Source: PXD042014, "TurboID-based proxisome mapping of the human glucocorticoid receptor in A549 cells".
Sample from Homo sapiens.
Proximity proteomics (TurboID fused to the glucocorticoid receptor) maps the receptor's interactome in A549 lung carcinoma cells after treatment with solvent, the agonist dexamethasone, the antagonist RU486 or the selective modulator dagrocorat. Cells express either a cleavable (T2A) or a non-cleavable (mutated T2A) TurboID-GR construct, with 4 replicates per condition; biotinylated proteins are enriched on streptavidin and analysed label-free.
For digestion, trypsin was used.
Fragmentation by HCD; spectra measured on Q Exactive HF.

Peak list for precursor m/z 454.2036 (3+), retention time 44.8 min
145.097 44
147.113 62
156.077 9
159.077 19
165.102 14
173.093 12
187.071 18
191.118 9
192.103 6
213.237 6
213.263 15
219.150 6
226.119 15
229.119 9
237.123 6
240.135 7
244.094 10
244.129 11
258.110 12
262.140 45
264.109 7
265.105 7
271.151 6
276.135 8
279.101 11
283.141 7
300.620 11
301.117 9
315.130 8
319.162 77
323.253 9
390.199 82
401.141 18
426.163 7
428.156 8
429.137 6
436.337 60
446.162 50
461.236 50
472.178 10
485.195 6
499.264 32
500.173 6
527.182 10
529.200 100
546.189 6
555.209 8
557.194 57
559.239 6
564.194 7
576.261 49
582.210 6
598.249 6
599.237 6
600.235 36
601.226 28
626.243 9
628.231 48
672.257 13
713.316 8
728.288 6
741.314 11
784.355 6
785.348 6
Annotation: y1 at 147.11 | y2 at 262.14 | y3 at 319.16 | y4 at 390.20 | y5 at 461.24 | y6 at 576.26 | b2 at 173.09 | b5 at 601.23 | b6 at 672.26 | b7 at 785.35 | y2-H2O at 244.13 | y6-NH3 at 559.24 | a2 at 145.10 | internal-AGD at 244.09 | internal-DAA at 258.11 | internal-DAAG at 315.13 | internal-FQE[+23.9581] at 429.14 | internal-AFQE[+23.9581] at 500.17
Interpretation: TAFQEALDAAGDK plus an aluminium ion in place of three protons (+23.958 Da), site not determined
Estimated confidence: fairly high, 90%
Source protein: Thioredoxin (TXN, P10599)